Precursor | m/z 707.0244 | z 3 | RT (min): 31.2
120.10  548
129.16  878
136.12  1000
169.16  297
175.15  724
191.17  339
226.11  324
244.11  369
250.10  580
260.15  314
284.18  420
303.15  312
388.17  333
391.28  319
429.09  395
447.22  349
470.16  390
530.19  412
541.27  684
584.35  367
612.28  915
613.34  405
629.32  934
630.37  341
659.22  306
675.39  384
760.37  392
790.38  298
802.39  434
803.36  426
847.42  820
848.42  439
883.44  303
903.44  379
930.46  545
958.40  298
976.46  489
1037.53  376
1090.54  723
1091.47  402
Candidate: RIAEAAW(+3.99)QVNESTENIGAR - high, 90%
Modifications: oxidation to kynurenine on W7 | Monoisotopic mass: 2118.0454 Da | Error: +2.8 ppm | Explained intensity: 50% | Bond coverage: 12 of 18 | Organism: Escherichia coli | Observed mass: 2118.051 Da
Peak labels:
175.15: y1
303.15: y3
530.19: y5
760.37: y7
847.42: y8
976.46: y9
1090.54: y10
470.16: b4
541.27: b5
612.28: b6
802.39: b7
930.46: b8
958.40: y9-H2O
129.16: a1
659.22: y12++ or y6
613.34: b6 isotope
848.42: y8 isotope
1091.47: y10 isotope

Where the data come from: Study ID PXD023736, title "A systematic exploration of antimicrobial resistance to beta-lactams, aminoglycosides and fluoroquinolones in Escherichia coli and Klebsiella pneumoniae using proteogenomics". The sample was obtained from Escherichia coli. Overnight Mueller-Hinton II broth cultures pelleted; lysis in deoxycholate buffer with heat and sonication, reduction, alkylation, acetone precipitation, trypsin digestion; nano-LC C18 90-min gradient, Orbitrap Fusion Lumos DDA, HCD with ion trap MS/MS. Conditions of this sample: material: cell pellet; medium: Mueller-Hinton II broth; time: overnight culture. The sample was digested using trypsin. Fragmentation: HCD; instrument: Orbitrap Fusion Lumos. Fragments were measured at unit resolution, so match them within 0.5 m/z.